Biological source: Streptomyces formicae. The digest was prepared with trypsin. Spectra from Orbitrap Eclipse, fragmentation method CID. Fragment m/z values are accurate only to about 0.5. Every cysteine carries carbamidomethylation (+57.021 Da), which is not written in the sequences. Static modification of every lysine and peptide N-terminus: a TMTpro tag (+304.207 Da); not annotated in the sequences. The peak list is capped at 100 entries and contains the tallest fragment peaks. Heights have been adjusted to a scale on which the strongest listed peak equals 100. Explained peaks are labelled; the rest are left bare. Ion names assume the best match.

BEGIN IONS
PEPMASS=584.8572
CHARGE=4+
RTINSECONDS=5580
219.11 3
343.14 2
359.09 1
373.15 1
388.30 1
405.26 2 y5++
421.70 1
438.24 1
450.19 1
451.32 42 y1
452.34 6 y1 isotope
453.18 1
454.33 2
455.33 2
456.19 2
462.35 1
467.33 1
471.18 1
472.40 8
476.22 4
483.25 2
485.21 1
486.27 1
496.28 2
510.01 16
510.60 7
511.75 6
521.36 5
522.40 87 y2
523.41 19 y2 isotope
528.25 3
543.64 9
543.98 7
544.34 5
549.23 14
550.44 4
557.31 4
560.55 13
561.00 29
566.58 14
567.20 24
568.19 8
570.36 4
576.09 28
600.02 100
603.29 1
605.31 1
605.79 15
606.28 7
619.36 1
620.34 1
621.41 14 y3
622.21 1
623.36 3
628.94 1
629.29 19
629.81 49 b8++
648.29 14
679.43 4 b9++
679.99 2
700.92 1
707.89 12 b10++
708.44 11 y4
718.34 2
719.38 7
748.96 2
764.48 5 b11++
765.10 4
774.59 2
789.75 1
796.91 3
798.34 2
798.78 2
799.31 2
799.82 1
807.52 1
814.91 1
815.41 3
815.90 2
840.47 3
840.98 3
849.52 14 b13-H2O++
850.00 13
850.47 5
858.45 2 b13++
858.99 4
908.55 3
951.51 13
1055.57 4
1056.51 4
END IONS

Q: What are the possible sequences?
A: RVEEVLEVVGLTSVAK
Est. probability: 0.99